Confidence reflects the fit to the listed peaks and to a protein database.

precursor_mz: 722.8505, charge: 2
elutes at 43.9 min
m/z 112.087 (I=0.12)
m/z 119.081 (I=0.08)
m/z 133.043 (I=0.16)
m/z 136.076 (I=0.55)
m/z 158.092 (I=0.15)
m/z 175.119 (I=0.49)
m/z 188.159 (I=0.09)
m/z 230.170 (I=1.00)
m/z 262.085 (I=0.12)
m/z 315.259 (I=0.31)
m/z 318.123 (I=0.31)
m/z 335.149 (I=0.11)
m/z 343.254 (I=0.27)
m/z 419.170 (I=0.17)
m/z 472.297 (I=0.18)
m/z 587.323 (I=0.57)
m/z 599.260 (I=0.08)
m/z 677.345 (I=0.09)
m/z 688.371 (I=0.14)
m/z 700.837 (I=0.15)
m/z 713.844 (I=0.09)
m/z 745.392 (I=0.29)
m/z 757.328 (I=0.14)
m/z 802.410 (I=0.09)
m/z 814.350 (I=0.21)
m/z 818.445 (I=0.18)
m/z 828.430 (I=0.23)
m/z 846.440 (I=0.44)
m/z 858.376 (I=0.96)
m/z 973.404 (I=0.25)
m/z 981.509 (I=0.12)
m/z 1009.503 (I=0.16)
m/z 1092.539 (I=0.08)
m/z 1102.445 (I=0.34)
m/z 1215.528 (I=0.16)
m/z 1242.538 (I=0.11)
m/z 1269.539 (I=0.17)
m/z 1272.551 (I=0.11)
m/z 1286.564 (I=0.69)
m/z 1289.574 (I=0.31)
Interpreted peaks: 230.170: whole tag, 858.376: y7, 587.323: b3, 136.076: imm. Y, 175.119: y1, 846.440: b6, 1102.445: y9, 318.123: y2-NH3, 315.259: a1, 745.392: b5, 343.254: b1, 973.404: y8, 828.430: b6-H2O, 472.297: b2, 818.445: a6, 419.170: y3-NH3, 1009.503: b7, 133.043: imm. C(cam), 158.092: y1-NH3, 757.328: y6, 688.371: b4, 981.509: a7, 262.085: int TC[Carbamidomethyl], 112.087: imm. R-NH3, 335.149: y2, 713.844: parent-H2O(2+), 1092.539: b8-H2O, 599.260: y4
Candidate: [TMT6plex]-IEDTGTYTC[Carbamidomethyl]R - 99%
Mods: a TMT 6/10/11-plex tag on the N-terminus and carbamidomethylation on C9 | Elemental formula: C57[13C]4H98N15[15N]O22S | Calculated mass: 1443.6867 Da | Precursor mass error: -0.2 ppm | Intensity explained: 78% | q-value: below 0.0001 | Organism: Drosophila melanogaster | Residues the ladder does not order: none

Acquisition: The sample comes from Drosophila melanogaster. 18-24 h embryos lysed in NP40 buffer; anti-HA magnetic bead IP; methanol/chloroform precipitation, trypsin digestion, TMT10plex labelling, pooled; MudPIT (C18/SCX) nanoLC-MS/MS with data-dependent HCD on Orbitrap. Recorded for this sample: material: embryos; time: 18-24 h after egg laying; extract: anti-HA immunoprecipitation; mixed conditions: BRWD3-HA IP and Oregon-R control IP, 3 replicates each. The digestion used trypsin. Spectra were acquired by HCD fragmentation; the instrument was Orbitrap Fusion.